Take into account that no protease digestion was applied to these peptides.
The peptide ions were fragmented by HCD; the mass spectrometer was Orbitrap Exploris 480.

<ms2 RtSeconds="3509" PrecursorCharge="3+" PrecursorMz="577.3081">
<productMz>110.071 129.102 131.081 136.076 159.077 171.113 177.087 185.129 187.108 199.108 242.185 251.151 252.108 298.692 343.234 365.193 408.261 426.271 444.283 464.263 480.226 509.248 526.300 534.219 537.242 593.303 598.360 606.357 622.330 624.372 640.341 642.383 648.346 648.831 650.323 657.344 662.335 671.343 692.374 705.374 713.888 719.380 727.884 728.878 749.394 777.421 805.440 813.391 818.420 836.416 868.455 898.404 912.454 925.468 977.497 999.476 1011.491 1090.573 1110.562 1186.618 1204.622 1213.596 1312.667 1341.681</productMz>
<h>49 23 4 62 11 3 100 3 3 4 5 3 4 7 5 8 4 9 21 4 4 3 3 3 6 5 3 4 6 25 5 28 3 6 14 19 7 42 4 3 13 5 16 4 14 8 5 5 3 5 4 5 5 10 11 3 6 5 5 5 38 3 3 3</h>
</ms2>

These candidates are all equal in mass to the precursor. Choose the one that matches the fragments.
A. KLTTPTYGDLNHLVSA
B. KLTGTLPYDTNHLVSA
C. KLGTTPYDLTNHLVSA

A fits best.

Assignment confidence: 99%
Fragment matches: 110.071 is imm H, 136.076 is imm Y, 159.077 is y2-18, 171.113 is TP-28 internal, 177.087 is y2, 187.108 is VS internal, 199.108 is TP internal, 242.185 is b2, 251.151 is HL internal, 252.108 is NH internal, 343.234 is b3, 365.193 is LNH internal, 426.271 is b4-18, 444.283 is b4, 464.263 is NHLV internal, 526.300 is y5, 534.219 is PTYGD internal, 622.330 is y6-18, 624.372 is b6-18, 640.341 is y6, 642.383 is b6, 662.335 is b12-18(2+), 671.343 is b12(2+), 719.380 is b13-17(2+), 727.884 is b13(2+), 777.421 is b14(2+), 805.440 is b7, 868.455 is y8, 925.468 is y9, 977.497 is b9, 1090.573 is b10, 1186.618 is b11-18, 1204.622 is b11, 1341.681 is b12